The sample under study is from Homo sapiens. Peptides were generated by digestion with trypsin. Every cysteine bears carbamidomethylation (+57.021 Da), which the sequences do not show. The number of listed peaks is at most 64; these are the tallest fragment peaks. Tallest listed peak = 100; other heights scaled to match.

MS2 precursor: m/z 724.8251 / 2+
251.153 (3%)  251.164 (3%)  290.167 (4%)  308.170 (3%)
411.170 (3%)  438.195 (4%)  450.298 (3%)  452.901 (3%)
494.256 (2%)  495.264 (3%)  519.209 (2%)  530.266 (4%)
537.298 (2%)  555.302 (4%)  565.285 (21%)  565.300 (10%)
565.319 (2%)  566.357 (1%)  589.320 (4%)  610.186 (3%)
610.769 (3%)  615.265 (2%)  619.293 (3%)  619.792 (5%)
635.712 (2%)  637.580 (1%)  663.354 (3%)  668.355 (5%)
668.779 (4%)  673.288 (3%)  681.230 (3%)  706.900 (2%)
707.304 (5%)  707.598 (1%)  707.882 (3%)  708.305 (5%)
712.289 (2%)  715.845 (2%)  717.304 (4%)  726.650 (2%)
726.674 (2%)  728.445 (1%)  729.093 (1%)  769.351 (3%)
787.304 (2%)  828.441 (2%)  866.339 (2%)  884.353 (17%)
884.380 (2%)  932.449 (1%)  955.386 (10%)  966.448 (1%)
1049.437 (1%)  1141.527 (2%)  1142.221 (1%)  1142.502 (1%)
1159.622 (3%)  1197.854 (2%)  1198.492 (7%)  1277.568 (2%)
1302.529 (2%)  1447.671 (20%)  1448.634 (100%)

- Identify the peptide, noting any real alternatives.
  LHGWAPGPDY(ph)QK - 99%

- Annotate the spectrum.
  251.153 b_2+
308.170 b_3+
494.256 b_4+
565.285 b_5+
610.186 int(PGPDY(ph))
787.304 y_6+
866.339 y_7-H2O+
884.353 y_7+
955.386 y_8+
1198.492 y_10+
1302.529 b_11+
1448.634 precursor+